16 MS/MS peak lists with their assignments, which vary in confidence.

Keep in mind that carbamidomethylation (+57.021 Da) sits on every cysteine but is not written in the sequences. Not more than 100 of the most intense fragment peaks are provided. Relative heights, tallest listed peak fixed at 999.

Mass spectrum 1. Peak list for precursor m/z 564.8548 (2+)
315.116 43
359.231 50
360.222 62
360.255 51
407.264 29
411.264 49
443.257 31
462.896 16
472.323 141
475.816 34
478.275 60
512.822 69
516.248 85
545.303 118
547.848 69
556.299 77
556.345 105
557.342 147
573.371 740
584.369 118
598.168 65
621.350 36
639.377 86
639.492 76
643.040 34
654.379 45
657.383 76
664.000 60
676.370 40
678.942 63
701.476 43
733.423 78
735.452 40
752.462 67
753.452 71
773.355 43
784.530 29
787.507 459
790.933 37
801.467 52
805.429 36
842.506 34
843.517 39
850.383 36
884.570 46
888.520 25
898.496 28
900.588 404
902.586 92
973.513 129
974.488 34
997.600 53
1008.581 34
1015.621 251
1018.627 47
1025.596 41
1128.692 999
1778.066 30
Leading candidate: LDLK[hydroxyisobutyryl]TIALR, probable
Modifications: hydroxyisobutyrylation on K4 | Formula: C51H93N13O15 | Calculated mass: 1127.6914 Da | Bonds covered: 5 of 8 | Protein: TATA-box-binding protein (Tbp, P29037) | Measured neutral mass: 1127.695 Da
Peaks accounted for: y(4)+ at 472.323 | y(5)+ at 573.371 | y(6)+ at 787.507 | y(7)+ at 900.588 | y(8)+ at 1015.621 | b(4)+ at 556.345 | b(5)+ at 657.383 | y(8)-H2O+ at 997.600 | b(5)-H2O+ at 639.377 | b(6)-H2O+ at 752.462 | b(6)-NH3+ at 753.452

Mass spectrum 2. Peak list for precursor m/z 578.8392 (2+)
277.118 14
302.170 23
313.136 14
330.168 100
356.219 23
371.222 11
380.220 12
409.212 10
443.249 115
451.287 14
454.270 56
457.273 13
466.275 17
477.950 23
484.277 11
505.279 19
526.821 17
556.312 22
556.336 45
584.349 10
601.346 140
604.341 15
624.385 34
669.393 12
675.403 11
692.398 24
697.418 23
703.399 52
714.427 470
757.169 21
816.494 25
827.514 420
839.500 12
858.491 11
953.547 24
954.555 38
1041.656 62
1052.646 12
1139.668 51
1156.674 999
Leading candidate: DK[hydroxyisobutyryl]IIFLHGK, probable
Modifications: hydroxyisobutyrylation on K2 | Formula: C55H89N13O14 | Calculated mass: 1155.6652 Da | Bonds covered: 7 of 8 | Protein: m7GpppX diphosphatase (Dcps, Q9DAR7) | Measured neutral mass: 1155.664 Da
Peaks accounted for: y(4)+ at 454.270 | y(5)+ at 601.346 | y(6)+ at 714.427 | y(7)+ at 827.514 | y(8)+ at 1041.656 | b(2)+ at 330.168 | b(3)+ at 443.249 | b(4)+ at 556.336 | b(5)+ at 703.399 | b(6)+ at 816.494 | b(7)+ at 953.547 | b(2)-NH3+ at 313.136 | a(2)+ at 302.170 | a(5)+ at 675.403 | parent+ at 1156.674

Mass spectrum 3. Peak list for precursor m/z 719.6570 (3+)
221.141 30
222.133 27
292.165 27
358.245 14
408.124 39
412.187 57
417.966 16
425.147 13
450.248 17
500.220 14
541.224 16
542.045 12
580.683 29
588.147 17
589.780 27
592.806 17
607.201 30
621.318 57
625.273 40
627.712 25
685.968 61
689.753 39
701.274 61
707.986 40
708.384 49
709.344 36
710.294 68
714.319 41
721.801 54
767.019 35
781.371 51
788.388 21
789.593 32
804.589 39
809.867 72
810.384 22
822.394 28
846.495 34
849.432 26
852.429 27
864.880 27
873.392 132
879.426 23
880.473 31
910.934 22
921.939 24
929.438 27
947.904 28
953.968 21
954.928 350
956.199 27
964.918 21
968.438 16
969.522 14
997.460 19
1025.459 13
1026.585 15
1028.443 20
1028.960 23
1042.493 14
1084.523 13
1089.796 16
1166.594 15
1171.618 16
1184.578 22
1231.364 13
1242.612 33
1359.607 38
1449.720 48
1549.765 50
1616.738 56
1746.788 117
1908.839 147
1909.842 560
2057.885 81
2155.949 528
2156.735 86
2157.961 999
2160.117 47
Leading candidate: TFYEDEMGSHLDSKFHK[hydroxyisobutyryl], unlikely; or TFYEDEMGSHLDSK[hydroxyisobutyryl]FHK, unlikely
Measured neutral mass: 2155.949 Da
Peaks accounted for (best match): y(9)++ at 592.806 | y(10)++ at 621.318 | y(13)+ at 1616.738 | y(14)++ at 873.392 | y(15)+ at 1908.839 | y(15)++ at 954.928 | y(16)++ at 1028.443 | b(3)+ at 412.187 | b(4)+ at 541.224 | y(9)-H2O+ at 1166.594 | y(14)-NH3++ at 864.880

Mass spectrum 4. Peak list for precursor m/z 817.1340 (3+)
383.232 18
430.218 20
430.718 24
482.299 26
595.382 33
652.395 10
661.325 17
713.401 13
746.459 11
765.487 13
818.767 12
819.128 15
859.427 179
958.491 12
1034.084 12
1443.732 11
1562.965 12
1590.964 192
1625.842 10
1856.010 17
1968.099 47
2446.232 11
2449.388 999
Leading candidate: PTLAVIGLIKPLGSMVPTGETQAR, probable
Modifications: none | Formula: C109H189N29O32S | Calculated mass: 2448.3774 Da | Bonds covered: 10 of 23 | Protein: Flavin-containing monooxygenase 1 (Fmo1, P50285) | Measured neutral mass: 2448.380 Da
Peaks accounted for: y(6)+ at 661.325 | y(8)+ at 859.427 | y(8)++ at 430.218 | y(9)+ at 958.491 | y(14)+ at 1443.732 | y(19)+ at 1968.099 | y(20)++ at 1034.084 | y(21)+++ at 713.401 | b(4)+ at 383.232 | b(5)+ at 482.299 | b(6)+ at 595.382 | b(7)+ at 652.395 | b(8)+ at 765.487 | b(15)++ at 746.459 | b(16)+ at 1590.964 | a(16)+ at 1562.965 | parent+ at 2449.388

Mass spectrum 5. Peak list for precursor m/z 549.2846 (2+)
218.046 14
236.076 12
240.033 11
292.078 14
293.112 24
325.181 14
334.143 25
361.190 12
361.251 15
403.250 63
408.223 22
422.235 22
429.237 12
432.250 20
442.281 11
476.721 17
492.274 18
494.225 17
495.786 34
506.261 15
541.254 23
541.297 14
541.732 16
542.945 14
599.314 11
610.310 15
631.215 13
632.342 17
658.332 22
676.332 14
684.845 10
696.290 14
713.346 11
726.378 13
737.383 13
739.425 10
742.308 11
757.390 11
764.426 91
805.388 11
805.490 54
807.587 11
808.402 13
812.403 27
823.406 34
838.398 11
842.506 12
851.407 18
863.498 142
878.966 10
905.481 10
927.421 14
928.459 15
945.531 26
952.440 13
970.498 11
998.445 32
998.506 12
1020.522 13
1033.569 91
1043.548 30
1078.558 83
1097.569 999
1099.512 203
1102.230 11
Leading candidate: none found
Measured neutral mass: 1096.555 Da

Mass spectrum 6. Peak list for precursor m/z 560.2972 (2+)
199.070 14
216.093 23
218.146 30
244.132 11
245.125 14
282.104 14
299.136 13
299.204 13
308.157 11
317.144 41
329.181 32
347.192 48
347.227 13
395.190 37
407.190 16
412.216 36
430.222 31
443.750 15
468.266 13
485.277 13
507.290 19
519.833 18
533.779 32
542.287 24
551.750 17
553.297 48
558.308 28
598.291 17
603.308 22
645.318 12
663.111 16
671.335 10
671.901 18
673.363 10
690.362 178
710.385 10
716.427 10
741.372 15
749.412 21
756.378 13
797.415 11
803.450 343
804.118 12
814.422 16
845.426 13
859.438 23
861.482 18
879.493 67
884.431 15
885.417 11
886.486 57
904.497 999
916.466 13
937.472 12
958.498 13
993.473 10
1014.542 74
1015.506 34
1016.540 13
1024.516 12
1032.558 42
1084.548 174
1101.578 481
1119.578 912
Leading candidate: SQTLEK[hydroxyisobutyryl]EAK, probable
Modifications: hydroxyisobutyrylation on K6 | Formula: C47H82N12O19 | Calculated mass: 1118.5819 Da | Bonds covered: 5 of 8 | Protein: Protein phosphatase 1 regulatory subunit 21 (Ppp1r21, Q3TDD9) | Measured neutral mass: 1118.580 Da
Peaks accounted for: y(3)+ at 347.192 | y(5)+ at 690.362 | y(6)+ at 803.450 | y(7)+ at 904.497 | y(8)+ at 1032.558 | b(3)+ at 317.144 | b(4)+ at 430.222 | y(3)-H2O+ at 329.181 | y(7)-H2O+ at 886.486 | y(7)-H2O++ at 443.750 | y(8)-H2O+ at 1014.542 | b(2)-NH3+ at 199.070 | b(3)-H2O+ at 299.136 | b(4)-H2O+ at 412.216 | b(6)-NH3+ at 756.378 | b(7)-H2O+ at 884.431 | b(7)-NH3+ at 885.417

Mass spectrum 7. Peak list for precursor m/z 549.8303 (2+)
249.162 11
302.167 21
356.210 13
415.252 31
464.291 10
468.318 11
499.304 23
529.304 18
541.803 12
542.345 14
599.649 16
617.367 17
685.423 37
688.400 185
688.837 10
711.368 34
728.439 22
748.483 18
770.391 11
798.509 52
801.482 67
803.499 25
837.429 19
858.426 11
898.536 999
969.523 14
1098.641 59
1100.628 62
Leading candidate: TVPIAK[hydroxyisobutyryl]LDR, probable
Modifications: hydroxyisobutyrylation on K6 | Formula: C49H87N13O15 | Calculated mass: 1097.6445 Da | Bonds covered: 5 of 8 | Protein: Structural maintenance of chromosomes flexible hinge domain-containing protein 1 (Smchd1, Q6P5D8) | Measured neutral mass: 1097.646 Da
Peaks accounted for: y(4)+ at 617.367 | y(5)+ at 688.400 | y(6)+ at 801.482 | y(7)+ at 898.536 | y(8)++ at 499.304 | b(5)-H2O+ at 464.291

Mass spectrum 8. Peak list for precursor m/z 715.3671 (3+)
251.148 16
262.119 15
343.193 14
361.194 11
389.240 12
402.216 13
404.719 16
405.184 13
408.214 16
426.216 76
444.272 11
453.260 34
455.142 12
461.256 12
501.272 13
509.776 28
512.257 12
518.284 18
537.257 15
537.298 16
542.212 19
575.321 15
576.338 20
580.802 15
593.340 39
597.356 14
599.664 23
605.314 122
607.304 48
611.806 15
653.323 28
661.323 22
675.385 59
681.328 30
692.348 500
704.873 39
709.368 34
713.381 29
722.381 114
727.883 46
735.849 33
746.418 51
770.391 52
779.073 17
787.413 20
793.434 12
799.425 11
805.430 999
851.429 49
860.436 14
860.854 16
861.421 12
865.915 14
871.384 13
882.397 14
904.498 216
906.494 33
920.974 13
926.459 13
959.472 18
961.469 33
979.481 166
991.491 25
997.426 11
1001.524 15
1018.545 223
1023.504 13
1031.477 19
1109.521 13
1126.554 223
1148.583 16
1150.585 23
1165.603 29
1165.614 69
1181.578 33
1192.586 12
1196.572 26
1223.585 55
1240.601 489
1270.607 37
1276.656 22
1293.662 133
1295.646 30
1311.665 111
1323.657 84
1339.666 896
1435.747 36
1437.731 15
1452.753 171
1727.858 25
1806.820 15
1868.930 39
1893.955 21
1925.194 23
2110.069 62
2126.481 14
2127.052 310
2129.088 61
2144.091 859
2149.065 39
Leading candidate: LHQK[hydroxyisobutyryl]EEQFNVLSSELEK, probable
Modifications: hydroxyisobutyrylation on K4 | Formula: C94H150N24O33 | Calculated mass: 2143.0797 Da | Bonds covered: 13 of 16 | Protein: CAP-Gly domain-containing linker protein 1 (Clip1, Q922J3) | Measured neutral mass: 2143.079 Da
Peaks accounted for: y(3)+ at 389.240 | y(4)+ at 518.284 | y(5)+ at 605.314 | y(6)+ at 692.348 | y(7)+ at 805.430 | y(8)+ at 904.498 | y(9)+ at 1018.545 | y(9)++ at 509.776 | y(10)+ at 1165.614 | y(11)+ at 1293.662 | y(15)+ at 1893.955 | b(2)+ at 251.148 | b(4)+ at 593.340 | b(5)+ at 722.381 | b(6)+ at 851.429 | b(6)++ at 426.216 | b(7)+ at 979.481 | b(8)+ at 1126.554 | b(9)+ at 1240.601 | b(10)+ at 1339.666 | b(11)+ at 1452.753 | b(12)++ at 770.391 | b(15)+ at 1868.930 | y(7)-H2O+ at 787.413 | y(9)-NH3+ at 1001.524 | y(10)-NH3+ at 1148.583 | y(11)-NH3+ at 1276.656 | b(3)-H2O+ at 361.194 | b(4)-H2O+ at 575.321 | b(7)-H2O+ at 961.469 | b(8)-NH3+ at 1109.521 | b(9)-NH3+ at 1223.585 | b(9)-H2O++ at 611.806 | b(10)-H2O++ at 661.323 | b(11)-NH3+ at 1435.747 | b(15)-NH3++ at 926.459 | a(10)+ at 1311.665 | parent-H2O+++ at 709.368 | parent+ at 2144.091 | internal FN at 262.119

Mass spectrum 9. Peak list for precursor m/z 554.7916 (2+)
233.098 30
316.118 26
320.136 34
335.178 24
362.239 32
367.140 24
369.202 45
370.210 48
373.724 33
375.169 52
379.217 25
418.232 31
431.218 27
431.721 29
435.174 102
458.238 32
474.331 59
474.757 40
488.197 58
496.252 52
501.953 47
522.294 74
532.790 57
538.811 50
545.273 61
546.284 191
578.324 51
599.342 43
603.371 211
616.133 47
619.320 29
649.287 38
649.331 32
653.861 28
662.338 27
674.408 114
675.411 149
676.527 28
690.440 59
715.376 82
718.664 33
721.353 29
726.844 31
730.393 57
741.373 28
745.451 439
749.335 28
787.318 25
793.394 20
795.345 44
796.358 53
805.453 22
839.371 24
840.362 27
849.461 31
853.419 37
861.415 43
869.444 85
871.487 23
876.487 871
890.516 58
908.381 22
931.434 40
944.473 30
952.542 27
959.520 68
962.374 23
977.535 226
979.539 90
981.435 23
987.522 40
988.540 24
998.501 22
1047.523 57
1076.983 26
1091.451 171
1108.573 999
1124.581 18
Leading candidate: MTMAAEIK[hydroxyisobutyryl]K, likely; or MTMAAEIKK[hydroxyisobutyryl], unlikely
Measured neutral mass: 1107.569 Da
Peaks accounted for (best match): y(3)+ at 474.331 | y(4)+ at 603.371 | y(5)+ at 674.408 | y(6)+ at 745.451 | y(7)+ at 876.487 | y(8)+ at 977.535 | b(2)+ at 233.098 | b(4)+ at 435.174 | y(8)-H2O+ at 959.520 | b(5)-H2O+ at 488.197 | b(8)-H2O+ at 944.473 | parent-NH3++ at 546.284 | parent+ at 1108.573 | internal TMAA at 375.169

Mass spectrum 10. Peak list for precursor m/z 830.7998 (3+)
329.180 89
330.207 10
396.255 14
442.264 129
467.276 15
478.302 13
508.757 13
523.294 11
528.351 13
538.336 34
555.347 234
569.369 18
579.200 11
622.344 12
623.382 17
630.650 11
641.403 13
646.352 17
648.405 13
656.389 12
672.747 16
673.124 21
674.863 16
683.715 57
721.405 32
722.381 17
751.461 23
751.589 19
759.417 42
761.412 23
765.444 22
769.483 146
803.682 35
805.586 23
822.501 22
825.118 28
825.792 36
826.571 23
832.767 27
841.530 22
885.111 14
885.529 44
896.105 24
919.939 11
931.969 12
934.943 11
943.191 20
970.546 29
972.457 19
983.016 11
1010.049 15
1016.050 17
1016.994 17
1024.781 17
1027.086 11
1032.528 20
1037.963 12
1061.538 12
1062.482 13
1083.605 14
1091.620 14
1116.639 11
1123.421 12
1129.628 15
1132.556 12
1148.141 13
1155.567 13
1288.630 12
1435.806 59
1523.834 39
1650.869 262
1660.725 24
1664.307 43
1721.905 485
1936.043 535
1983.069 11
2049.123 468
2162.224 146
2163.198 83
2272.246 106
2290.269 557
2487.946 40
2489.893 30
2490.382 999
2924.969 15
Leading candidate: SIQIIK[hydroxyisobutyryl]AESPVFVQTDKPIYK, possible
Measured neutral mass: 2489.378 Da
Peaks accounted for: y(5)+ at 648.405 | y(9)+ at 1091.620 | y(13)++ at 761.412 | y(14)+ at 1650.869 | y(15)+ at 1721.905 | y(16)+ at 1936.043 | y(17)+ at 2049.123 | y(18)+ at 2162.224 | y(18)+++ at 721.405 | y(19)+ at 2290.269 | b(3)+ at 329.180 | b(4)+ at 442.264 | b(5)+ at 555.347 | b(6)+ at 769.483 | y(17)-H2O++ at 1016.050 | y(19)-H2O+ at 2272.246 | b(6)-H2O+ at 751.461 | b(7)-H2O+ at 822.501 | b(19)-H2O+ at 2163.198 | parent-NH3+++ at 825.118 | parent+ at 2490.382

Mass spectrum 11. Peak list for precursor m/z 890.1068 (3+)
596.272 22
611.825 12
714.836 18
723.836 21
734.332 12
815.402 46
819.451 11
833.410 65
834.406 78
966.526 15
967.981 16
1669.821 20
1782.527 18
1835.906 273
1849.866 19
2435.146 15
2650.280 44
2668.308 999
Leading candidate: EKEEFAVPENSSVQQFK[hydroxyisobutyryl]EEISK, unlikely
Measured neutral mass: 2667.299 Da
Peaks accounted for: y(6)+ at 819.451 | y(7)+ at 966.526 | y(9)++ at 611.825 | y(15)+ at 1835.906 | y(16)++ at 967.981 | b(6)+ at 734.332 | b(7)+ at 833.410 | b(13)++ at 723.836 | b(16)+ at 1849.866 | b(20)+ at 2435.146 | b(7)-H2O+ at 815.402 | b(13)-H2O++ at 714.836 | parent+ at 2668.308

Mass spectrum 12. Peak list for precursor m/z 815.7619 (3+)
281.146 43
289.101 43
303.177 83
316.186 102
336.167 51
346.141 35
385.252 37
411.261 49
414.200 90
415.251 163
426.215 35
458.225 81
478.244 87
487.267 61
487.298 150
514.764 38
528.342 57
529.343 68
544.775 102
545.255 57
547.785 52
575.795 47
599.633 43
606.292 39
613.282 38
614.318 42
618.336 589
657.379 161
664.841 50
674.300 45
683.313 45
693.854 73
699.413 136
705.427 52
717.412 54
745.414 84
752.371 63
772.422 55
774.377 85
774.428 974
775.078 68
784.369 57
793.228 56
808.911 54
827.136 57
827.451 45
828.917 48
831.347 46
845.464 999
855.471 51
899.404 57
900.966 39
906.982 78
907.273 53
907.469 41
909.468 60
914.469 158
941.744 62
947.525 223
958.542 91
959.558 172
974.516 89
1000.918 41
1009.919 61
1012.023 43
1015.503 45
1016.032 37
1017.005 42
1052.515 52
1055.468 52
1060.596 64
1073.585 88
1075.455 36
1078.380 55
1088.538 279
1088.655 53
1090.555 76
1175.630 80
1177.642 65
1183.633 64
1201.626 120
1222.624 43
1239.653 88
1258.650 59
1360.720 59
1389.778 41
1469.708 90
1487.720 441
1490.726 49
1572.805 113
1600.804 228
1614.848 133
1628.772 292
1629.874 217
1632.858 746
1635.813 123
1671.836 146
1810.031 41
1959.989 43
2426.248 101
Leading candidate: TK[hydroxyisobutyryl]VIESTQDLGNDLAGVMALQR, unlikely
Measured neutral mass: 2444.264 Da
Peaks accounted for: y(2)+ at 303.177 | y(4)+ at 487.298 | y(5)+ at 618.336 | y(6)+ at 717.412 | y(7)+ at 774.428 | y(9)+ at 958.542 | y(10)+ at 1073.585 | b(2)+ at 316.186 | b(3)+ at 415.251 | b(4)+ at 528.342 | b(5)+ at 657.379 | b(7)+ at 845.464 | b(8)++ at 487.267 | b(9)+ at 1088.538 | b(9)++ at 544.775 | b(10)+ at 1201.626 | b(11)+ at 1258.650 | b(13)+ at 1487.720 | b(14)+ at 1600.804 | b(15)+ at 1671.836 | b(17)++ at 914.469 | b(19)++ at 1015.503 | y(12)-NH3++ at 614.318 | b(7)-H2O+ at 827.451 | b(10)-H2O+ at 1183.633 | b(13)-H2O+ at 1469.708 | a(14)+ at 1572.805 | internal QDLG at 414.200 | internal TQDL at 458.225

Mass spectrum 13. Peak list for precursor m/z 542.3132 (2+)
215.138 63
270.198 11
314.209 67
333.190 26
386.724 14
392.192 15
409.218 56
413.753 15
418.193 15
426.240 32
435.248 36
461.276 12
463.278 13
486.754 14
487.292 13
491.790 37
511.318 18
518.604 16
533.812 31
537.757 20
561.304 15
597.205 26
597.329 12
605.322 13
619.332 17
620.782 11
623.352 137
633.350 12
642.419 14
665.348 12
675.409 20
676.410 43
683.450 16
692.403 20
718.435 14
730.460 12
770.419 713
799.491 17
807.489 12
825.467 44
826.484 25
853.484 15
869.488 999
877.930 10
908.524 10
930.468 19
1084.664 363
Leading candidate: TLVFK[hydroxyisobutyryl]AYR, probable
Modifications: hydroxyisobutyrylation on K5 | Formula: C52H82N12O13 | Calculated mass: 1082.6124 Da | Bonds covered: 5 of 7 | Protein: Signal recognition particle subunit SRP68 (Srp68, Q8BMA6) | Measured neutral mass: 1082.612 Da
Peaks accounted for: y(3)+ at 409.218 | y(4)+ at 623.352 | y(5)+ at 770.419 | y(6)+ at 869.488 | y(6)++ at 435.248 | y(7)++ at 491.790 | b(2)+ at 215.138 | b(3)+ at 314.209 | b(4)+ at 461.276 | b(5)+ at 675.409 | y(3)-NH3+ at 392.192

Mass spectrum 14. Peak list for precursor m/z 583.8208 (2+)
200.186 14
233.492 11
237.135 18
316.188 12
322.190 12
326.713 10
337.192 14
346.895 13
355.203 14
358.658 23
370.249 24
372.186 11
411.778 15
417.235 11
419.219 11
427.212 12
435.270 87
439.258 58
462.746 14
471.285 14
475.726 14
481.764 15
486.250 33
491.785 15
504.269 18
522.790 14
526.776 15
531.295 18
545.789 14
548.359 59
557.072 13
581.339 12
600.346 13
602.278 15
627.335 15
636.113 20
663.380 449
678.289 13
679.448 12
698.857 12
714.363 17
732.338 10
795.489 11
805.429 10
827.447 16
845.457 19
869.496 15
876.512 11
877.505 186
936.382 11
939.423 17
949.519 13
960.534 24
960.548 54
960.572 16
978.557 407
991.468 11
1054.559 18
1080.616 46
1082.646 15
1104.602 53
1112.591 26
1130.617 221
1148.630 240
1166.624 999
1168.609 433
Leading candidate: STTK[hydroxyisobutyryl]DLLFR, probable
Modifications: hydroxyisobutyrylation on K4 | Formula: C52H87N13O17 | Calculated mass: 1165.6343 Da | Bonds covered: 6 of 8 | Protein: Serotransferrin (Tf, Q921I1) | Measured neutral mass: 1165.627 Da
Peaks accounted for: y(2)+ at 322.190 | y(3)+ at 435.270 | y(4)+ at 548.359 | y(5)+ at 663.380 | y(6)+ at 877.505 | y(6)++ at 439.258 | y(7)+ at 978.557 | b(4)+ at 504.269 | b(7)+ at 845.457 | y(7)-H2O+ at 960.548 | y(8)-H2O++ at 531.295 | b(4)-H2O+ at 486.250 | b(5)-NH3+ at 602.278 | b(6)-H2O+ at 714.363 | b(7)-H2O+ at 827.447 | internal TTK[hydroxyisobutyryl] at 417.235

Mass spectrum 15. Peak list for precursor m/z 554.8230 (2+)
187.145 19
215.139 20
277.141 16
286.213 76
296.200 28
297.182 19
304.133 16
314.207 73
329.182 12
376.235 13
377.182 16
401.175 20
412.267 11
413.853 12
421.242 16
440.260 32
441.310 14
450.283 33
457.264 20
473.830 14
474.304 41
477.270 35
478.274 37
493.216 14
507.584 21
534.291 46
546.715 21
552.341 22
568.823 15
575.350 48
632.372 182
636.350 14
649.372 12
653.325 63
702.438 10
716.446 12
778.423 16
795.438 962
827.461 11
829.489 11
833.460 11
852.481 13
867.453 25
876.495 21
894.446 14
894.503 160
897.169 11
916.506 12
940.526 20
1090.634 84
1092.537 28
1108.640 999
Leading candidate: K[hydroxyisobutyryl]VYGTVLSR, probable
Modifications: hydroxyisobutyrylation on K1 | Formula: C50H85N13O15 | Calculated mass: 1107.6288 Da | Bonds covered: 5 of 8 | Protein: Alpha-aminoadipic semialdehyde synthase, mitochondrial (Aass, Q99K67) | Measured neutral mass: 1107.631 Da
Peaks accounted for: y(4)+ at 474.304 | y(5)+ at 575.350 | y(6)+ at 632.372 | y(7)+ at 795.438 | y(8)+ at 894.503 | b(2)+ at 314.207 | b(3)+ at 477.270 | b(4)+ at 534.291 | y(8)-H2O+ at 876.495 | b(2)-H2O+ at 296.200 | b(2)-NH3+ at 297.182 | b(7)-H2O+ at 829.489 | b(8)-H2O+ at 916.506 | a(1)+ at 187.145 | a(2)+ at 286.213 | parent+ at 1108.640

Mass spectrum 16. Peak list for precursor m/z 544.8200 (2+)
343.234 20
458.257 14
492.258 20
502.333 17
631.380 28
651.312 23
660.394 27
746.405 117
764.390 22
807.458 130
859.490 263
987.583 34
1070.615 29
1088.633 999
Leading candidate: TKLDELK[hydroxyisobutyryl]R, probable
Modifications: hydroxyisobutyrylation on K7 | Formula: C47H85N13O16 | Calculated mass: 1087.6237 Da | Bonds covered: 5 of 7 | Protein: Nucleobindin-1 (Nucb1, Q02819) | Measured neutral mass: 1087.625 Da
Peaks accounted for: y(3)+ at 502.333 | y(4)+ at 631.380 | y(5)+ at 746.405 | y(6)+ at 859.490 | y(7)+ at 987.583 | b(3)+ at 343.234 | b(4)+ at 458.257 | parent+ at 1088.633

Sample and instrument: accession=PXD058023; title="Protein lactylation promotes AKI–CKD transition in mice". This one is from Mus musculus. Proteolytic enzyme: trypsin. Source instrument: timsTOF Pro. Processing: isotope clusters collapsed and converted to charge 1; other peaks left as measured.